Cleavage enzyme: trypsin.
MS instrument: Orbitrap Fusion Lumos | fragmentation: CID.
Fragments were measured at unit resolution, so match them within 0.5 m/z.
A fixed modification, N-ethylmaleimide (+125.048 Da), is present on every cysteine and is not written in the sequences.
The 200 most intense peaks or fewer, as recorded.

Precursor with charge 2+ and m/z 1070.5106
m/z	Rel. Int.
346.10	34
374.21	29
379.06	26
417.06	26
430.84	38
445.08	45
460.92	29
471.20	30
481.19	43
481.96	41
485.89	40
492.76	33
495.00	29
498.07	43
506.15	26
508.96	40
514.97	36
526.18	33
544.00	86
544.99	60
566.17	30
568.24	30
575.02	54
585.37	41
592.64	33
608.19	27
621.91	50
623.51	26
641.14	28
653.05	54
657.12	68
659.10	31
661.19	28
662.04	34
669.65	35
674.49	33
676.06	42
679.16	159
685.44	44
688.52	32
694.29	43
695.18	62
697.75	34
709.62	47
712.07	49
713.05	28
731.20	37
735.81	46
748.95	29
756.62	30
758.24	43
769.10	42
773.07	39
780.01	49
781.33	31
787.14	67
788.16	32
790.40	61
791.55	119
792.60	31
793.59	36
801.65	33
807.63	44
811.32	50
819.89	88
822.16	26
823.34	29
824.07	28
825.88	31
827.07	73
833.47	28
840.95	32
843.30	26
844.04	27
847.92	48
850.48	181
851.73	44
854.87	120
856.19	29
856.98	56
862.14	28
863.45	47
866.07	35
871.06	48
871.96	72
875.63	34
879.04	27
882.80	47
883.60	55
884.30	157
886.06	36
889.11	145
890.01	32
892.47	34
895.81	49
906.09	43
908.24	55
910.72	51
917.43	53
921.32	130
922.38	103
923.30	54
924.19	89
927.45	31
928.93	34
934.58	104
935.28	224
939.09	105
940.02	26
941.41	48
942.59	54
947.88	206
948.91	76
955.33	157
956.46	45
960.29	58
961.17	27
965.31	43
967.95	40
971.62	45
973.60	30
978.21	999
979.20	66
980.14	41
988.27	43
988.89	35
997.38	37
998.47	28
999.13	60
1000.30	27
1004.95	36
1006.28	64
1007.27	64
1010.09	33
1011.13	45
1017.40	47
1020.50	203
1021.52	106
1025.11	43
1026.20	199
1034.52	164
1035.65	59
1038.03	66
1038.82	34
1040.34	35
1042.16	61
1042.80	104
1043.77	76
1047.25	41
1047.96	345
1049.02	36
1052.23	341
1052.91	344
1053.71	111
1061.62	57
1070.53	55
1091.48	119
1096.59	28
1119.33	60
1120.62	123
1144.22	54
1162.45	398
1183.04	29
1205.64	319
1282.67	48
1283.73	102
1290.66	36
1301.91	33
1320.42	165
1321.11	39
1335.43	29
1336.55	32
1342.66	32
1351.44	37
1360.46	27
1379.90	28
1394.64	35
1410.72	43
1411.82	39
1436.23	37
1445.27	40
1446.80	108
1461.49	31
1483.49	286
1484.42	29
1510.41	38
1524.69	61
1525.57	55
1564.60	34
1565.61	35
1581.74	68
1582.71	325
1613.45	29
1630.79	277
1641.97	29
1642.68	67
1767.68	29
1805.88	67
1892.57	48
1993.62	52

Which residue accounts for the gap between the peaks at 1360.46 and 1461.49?
Subtraction gives 101.03, which matches the residue mass of threonine (T) (101.05).

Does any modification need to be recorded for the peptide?
No.

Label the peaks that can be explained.
379.06: y3 | 657.12: b6 | 679.16: y6 | 884.30: y15^2 | 935.28: b8 | 960.29: y9-H2O | 961.17: y9-H2O isotope | 978.21: y9 | 979.20: y9 isotope | 1091.48: y10 | 1162.45: b10 | 1205.64: y11 | 1320.42: y12 | 1360.46: b12 | 1461.49: b13 | 1483.49: y13 | 1484.42: y13 isotope | 1630.79: y14 | 1767.68: y15

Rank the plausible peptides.
LASTHFYDNLPTTGNEFGR
Conf.: 0.99

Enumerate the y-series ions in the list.
y3, y6, y9, y10, y11, y12, y13, y14 and y15.

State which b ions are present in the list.
b6, b8, b10, b12 and b13.